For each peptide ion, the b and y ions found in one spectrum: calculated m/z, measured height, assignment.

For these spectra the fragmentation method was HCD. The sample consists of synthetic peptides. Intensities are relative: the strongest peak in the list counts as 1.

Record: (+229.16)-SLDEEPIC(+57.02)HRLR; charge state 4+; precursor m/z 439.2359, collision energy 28
175.119 0.03 [y1]
291.185 0.01 [y4++]
317.202 0.05 [b1]
317.848 0.16 [y7+++]
371.200 0.06 [y5++]
427.743 0.09 [y6++]
430.286 0.12 [b2]
476.269 1.00 [y7++]
540.790 0.07 [y8++]
545.313 0.22 [b3]
605.311 0.04 [y9++]
674.356 0.23 [b4]
803.398 0.03 [b5]

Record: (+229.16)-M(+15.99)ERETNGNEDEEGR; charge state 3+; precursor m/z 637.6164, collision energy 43
175.119 0.40 [y1]
232.140 1.00 [y2]
361.183 0.48 [y3]
377.206 0.04 [b1]
490.226 0.82 [y4]
506.248 0.04 [b2]
605.253 0.39 [y5]
653.798 0.03 [b9++]
703.301 0.17 [y12++]
734.295 0.19 [y6]
767.822 0.20 [y13++]
848.338 0.13 [y7]
905.360 0.22 [y8]
1019.402 0.11 [y9]
1120.450 0.08 [y10]
1249.493 0.04 [y11]

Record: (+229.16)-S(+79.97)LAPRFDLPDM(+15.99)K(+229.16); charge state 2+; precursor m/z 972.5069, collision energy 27
376.276 0.15 [y1]
397.169 0.12 [b1]
510.253 0.05 [b2]
523.311 1.00 [y2]
581.290 0.40 [b3]
638.338 0.03 [y3]
682.366 0.25 [y9++]
717.884 0.06 [y10++]
735.391 0.24 [y4]
774.426 0.34 [y11++]
848.475 0.67 [y5]
963.502 0.37 [y6]
981.512 0.03 [b6]
1096.539 0.17 [b7]
1209.623 0.05 [b8]
1363.724 0.12 [y9]
1421.703 0.09 [b10]
1547.845 0.04 [y11]

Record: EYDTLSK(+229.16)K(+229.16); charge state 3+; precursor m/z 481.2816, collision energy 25
293.113 0.03 [b2]
367.270 0.16 [y2++]
376.276 0.14 [y1]
408.140 0.01 [b3]
410.786 1.00 [y3++]
467.328 0.43 [y4++]
509.188 0.01 [b4]
517.852 0.31 [y5++]
575.366 0.55 [y6++]
656.897 0.03 [y7++]

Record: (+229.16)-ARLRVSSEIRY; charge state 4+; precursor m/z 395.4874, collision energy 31
182.081 0.17 [y1]
229.158 0.16 [b2++]
242.836 0.14 [b4+++]
304.870 0.10 [b6+++]
333.880 0.08 [b7+++]
338.182 0.36 [y2]
363.750 0.06 [b4++]
376.894 0.62 [b8+++]
414.589 0.14 [b9+++]
451.266 1.00 [y3]
500.317 0.06 [b7++]
561.817 0.16 [y9++]
564.838 0.46 [b8++]
580.309 0.36 [y4]
621.380 0.08 [b9++]
667.341 0.28 [y5]
754.373 0.20 [y6]
853.441 0.12 [y7]

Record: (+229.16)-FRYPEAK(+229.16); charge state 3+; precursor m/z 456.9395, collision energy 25
224.160 0.04 [y2++]
267.173 0.53 [b2++]
337.208 0.48 [y4++]
348.705 0.36 [b3++]
376.276 0.40 [y1]
447.313 1.00 [y2]
461.753 0.57 [b5++]
497.271 0.07 [b6++]
576.355 0.29 [y3]
673.408 0.50 [y4]
696.403 0.05 [b3]
836.472 0.11 [y5]

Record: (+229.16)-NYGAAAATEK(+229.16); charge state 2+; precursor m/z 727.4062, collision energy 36
344.213 1.00 [b1]
376.276 0.77 [y1]
505.318 0.27 [y2]
507.276 0.44 [b2]
564.298 0.35 [b3]
606.366 0.45 [y3]
635.335 0.57 [b4]
677.403 0.52 [y4]
706.372 0.60 [b5]
748.440 0.51 [y5]
777.409 0.52 [b6]
819.477 0.40 [y6]
848.446 0.36 [b7]
890.514 0.15 [y7]
947.536 0.50 [y8]
949.494 0.15 [b8]
1078.537 0.18 [b9]
1110.599 0.28 [y9]

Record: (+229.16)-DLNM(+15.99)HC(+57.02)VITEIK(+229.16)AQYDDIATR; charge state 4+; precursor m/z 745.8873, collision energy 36
175.119 0.27 [y1]
276.167 0.02 [y2]
345.197 0.11 [b1]
347.204 0.05 [y3]
428.713 0.23 [b5++]
458.281 0.09 [b2]
460.288 0.42 [y4]
508.728 0.43 [b6++]
526.754 0.07 [y9++]
558.262 0.21 [b7++]
572.324 0.43 [b3]
575.315 0.28 [y5]
614.804 0.07 [b8++]
622.677 0.03 [y14+++]
643.683 0.03 [b12+++]
667.362 0.02 [b13+++]
690.342 0.05 [y6]
705.383 0.15 [y10++]
710.048 0.07 [b14+++]
719.360 0.45 [b4]
754.730 0.06 [y17+++]
761.925 0.26 [y11++]
826.446 0.22 [y12++]
853.405 0.10 [y7]
856.418 0.09 [b5]
876.970 0.91 [y13++]
879.451 0.03 [y20+++]
933.512 1.00 [y14++]
981.464 0.08 [y8]
983.046 0.73 [y15++]
1052.501 0.21 [y9]
1063.062 0.52 [y16++]
1064.568 0.03 [b14++]
1131.591 0.05 [y17++]
1409.759 0.05 [y10]

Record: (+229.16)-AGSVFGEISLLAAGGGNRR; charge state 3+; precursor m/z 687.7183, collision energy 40
120.081 0.20 [F immonium]
175.119 0.31 [y1]
280.157 0.01 [y5++]
301.207 0.07 [b1]
308.667 0.03 [y6++]
331.220 0.03 [y2]
344.186 0.06 [y7++]
358.229 0.04 [b2]
379.704 0.07 [y8++]
436.246 0.10 [y9++]
445.261 0.18 [b3]
492.789 0.04 [y10++]
502.284 0.01 [y4]
536.305 0.05 [y11++]
544.329 0.54 [b4]
592.847 0.09 [y12++]
616.327 0.10 [y6]
657.368 0.01 [y13++]
685.879 0.02 [y14++]
687.365 0.13 [y7]
691.398 0.37 [b5]
748.419 0.43 [b6]
758.402 0.20 [y8]
759.413 0.10 [y15++]
808.947 0.02 [y16++]
852.463 0.03 [y17++]
871.486 0.11 [y9]
877.462 1.00 [b7]
880.974 0.06 [y18++]
944.018 0.05 [b18++]
984.570 0.03 [y10]
990.546 0.15 [b8]
1071.602 0.07 [y11]
1077.578 0.26 [b9]
1184.686 0.03 [y12]
1190.662 0.06 [b10]
1303.746 0.02 [b11]
1370.750 0.02 [y14]

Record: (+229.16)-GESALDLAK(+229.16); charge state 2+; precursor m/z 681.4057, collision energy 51
287.192 0.49 [b1]
376.276 0.39 [y1]
416.234 0.86 [b2]
447.313 0.20 [y2]
503.266 1.00 [b3]
560.397 0.18 [y3]
574.303 0.59 [b4]
675.424 0.04 [y4]
687.387 0.18 [b5]
802.414 0.83 [b6]
915.498 0.03 [b7]

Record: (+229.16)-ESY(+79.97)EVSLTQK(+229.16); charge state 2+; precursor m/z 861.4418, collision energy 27
359.213 1.00 [b1]
376.276 0.99 [y1]
446.245 0.18 [b2]
504.334 0.47 [y2]
605.382 0.83 [y3]
689.274 0.11 [b3]
718.466 0.32 [y4]
805.498 0.68 [y5]
818.317 0.42 [b4]
904.567 0.30 [y6]
917.385 0.59 [b5]
1004.418 0.15 [b6]
1033.609 0.14 [y7]
1117.502 0.18 [b7]
1218.549 0.09 [b8]
1346.608 0.15 [b9]
1363.671 0.33 [y9]

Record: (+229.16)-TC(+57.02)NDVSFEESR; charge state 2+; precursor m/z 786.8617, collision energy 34
175.119 0.36 [y1]
262.151 0.93 [y2]
331.218 0.21 [b1]
391.194 0.36 [y3]
491.249 0.07 [b2]
720.318 1.00 [b4]
754.337 0.14 [y6]
819.387 0.29 [b5]
853.405 0.71 [y7]
906.419 0.29 [b6]
968.432 0.07 [y8]
1053.487 0.14 [b7]
1082.475 0.07 [y9]
1182.530 0.29 [b8]
1242.505 0.14 [y10]
1311.572 0.29 [b9]
1398.604 0.14 [b10]

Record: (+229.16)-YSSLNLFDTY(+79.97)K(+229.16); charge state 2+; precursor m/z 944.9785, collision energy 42
376.276 0.75 [y1]
393.234 0.78 [b1]
480.266 0.54 [b2]
567.298 0.79 [b3]
619.305 0.25 [y2]
680.382 0.48 [b4]
720.353 0.56 [y3]
794.425 1.00 [b5]
835.380 0.26 [y4]
907.509 0.31 [b6]
982.448 0.15 [y5]
1054.577 0.08 [b7]
1095.532 0.07 [y6]
1169.604 0.25 [b8]
1209.575 0.05 [y7]
1270.652 0.04 [b9]